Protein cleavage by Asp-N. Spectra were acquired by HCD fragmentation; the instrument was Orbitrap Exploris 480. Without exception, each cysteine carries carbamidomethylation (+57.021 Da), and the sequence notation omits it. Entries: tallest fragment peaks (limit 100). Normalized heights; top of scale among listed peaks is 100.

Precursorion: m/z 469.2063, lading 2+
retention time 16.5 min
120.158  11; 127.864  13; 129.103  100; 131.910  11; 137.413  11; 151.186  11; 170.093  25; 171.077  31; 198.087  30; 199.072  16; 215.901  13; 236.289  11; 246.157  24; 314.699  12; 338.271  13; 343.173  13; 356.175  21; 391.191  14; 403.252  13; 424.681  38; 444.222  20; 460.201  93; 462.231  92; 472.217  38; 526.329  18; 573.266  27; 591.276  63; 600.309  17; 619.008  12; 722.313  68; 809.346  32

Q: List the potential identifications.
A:
  QSMESERA - 0.99

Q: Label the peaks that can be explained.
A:
ion	m/z
y2	246.157
y4	462.231
y5	591.276
y6	722.313
y7	809.346
b7++	424.681
y4-H2O	444.222
y5-H2O	573.266
b2-H2O	198.087
b2-NH3	199.072
parent-H2O++	460.201

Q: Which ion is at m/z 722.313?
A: Peak m/z 722.313 -> y6: the last 6 residues (MESERA), charge 1+.

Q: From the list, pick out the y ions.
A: y2, y4, y5, y6 and y7.

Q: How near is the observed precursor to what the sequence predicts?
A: A theoretical m/z of 469.2058 puts the error at +1.0 ppm.